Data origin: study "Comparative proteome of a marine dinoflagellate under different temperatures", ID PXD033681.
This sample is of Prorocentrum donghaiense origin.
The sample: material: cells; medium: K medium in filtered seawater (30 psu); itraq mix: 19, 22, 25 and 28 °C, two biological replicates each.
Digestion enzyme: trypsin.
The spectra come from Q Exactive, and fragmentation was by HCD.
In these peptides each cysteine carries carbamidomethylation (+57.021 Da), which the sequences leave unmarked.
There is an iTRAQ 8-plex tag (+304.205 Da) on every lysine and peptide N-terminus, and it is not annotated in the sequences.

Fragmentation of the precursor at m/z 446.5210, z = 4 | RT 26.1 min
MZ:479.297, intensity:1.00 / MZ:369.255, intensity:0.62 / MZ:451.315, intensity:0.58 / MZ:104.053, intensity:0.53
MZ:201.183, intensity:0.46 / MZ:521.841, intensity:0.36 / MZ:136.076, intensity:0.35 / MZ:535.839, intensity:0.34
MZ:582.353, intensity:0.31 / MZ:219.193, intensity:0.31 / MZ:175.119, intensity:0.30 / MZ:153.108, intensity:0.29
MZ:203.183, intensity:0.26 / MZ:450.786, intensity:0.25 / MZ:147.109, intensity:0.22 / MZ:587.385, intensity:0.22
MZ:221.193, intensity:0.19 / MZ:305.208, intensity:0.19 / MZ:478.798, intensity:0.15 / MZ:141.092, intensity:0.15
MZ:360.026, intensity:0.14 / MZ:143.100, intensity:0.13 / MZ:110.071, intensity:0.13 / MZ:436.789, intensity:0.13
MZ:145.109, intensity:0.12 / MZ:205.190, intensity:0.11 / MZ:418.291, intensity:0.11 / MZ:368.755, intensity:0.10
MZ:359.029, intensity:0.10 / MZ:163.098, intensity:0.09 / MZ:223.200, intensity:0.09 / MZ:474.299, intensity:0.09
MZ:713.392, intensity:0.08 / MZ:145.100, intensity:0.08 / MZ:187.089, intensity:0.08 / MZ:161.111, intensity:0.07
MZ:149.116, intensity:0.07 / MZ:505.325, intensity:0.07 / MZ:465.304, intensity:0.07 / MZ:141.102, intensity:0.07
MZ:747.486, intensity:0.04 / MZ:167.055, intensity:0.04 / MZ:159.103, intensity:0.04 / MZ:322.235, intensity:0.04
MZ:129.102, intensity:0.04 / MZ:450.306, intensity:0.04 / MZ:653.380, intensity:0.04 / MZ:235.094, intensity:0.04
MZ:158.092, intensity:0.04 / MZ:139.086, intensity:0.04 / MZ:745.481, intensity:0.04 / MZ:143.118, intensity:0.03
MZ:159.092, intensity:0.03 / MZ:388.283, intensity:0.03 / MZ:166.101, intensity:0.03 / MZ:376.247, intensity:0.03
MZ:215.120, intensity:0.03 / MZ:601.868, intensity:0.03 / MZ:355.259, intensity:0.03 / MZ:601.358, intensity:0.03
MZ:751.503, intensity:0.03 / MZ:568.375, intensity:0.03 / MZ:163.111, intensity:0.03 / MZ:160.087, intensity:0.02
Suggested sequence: KYGIMMK
Certainty: secure, 98%
Mods: only the fixed ones | Formula: C60[13C]21H139N18[15N]3O18S2 | Calculated monoisotopic mass: 1782.0664 Da | Precursor mass error: -6.4 ppm | Cleavages seen: 6 of 6 | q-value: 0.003 | Observed mass: 1782.055 Da
Marked peaks: 104.053 -> M immonium | 136.076 -> Y immonium | 305.208 -> tag ion | 369.255 -> b1²⁺ | 450.786 -> b2²⁺ | 451.315 -> y1 | 479.297 -> b3²⁺ | 535.839 -> b4²⁺ | 582.353 -> y2 | 601.358 -> b5²⁺ | 713.392 -> y3